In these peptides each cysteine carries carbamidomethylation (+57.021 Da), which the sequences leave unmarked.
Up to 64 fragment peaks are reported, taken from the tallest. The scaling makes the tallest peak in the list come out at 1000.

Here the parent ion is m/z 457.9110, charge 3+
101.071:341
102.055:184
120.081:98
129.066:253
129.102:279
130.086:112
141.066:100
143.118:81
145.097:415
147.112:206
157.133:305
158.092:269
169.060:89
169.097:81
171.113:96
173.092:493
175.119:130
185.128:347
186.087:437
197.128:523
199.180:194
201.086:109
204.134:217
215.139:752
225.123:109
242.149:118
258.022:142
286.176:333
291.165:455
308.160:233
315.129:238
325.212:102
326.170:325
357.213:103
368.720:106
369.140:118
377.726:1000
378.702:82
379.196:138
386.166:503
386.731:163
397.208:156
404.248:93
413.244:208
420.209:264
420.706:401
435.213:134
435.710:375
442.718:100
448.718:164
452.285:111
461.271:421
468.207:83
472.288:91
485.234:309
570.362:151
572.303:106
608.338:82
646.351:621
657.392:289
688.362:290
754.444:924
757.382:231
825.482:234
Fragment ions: 147.11 [y1 +K], 204.13 [y2 +G], 291.17 [y3 +S], 404.25 [y4 +L], 461.27 [y5 +G], 646.35 [y7 +GQ], 186.09 [b2 +NA], 315.13 [b3 +E], 386.17 [b4 +A], 485.23 [b5 +V], 129.10 [y1-H2O], 130.09 [y1-NH3], 572.30 [y6-NH3], 757.38 [y8-NH3], 378.70 [y8-H2O++], 379.20 [y8-NH3++], 169.06 [b2-NH3], 369.14 [b4-NH3], 468.21 [b5-NH3], 158.09 [a2], 101.07 [imm(Q)], 102.06 [imm(E)]
Top candidate: NAEAVLQGQGLSGK
Estimated confidence: 0.99
Lower-ranked matches: none
Elemental formula: C57H98N18O21 | Intensity explained: 34% | Cleavages seen: 10 of 13 | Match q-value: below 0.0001 | Organism: Mus musculus

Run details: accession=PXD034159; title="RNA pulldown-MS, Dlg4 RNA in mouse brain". The sample under study is from Mus musculus. Experimental condition: material: brain lysate; extract: RNA pulldown eluate (biotin elution). The peptides come from proteins digested with trypsin. Instrument of acquisition: Q Exactive HF.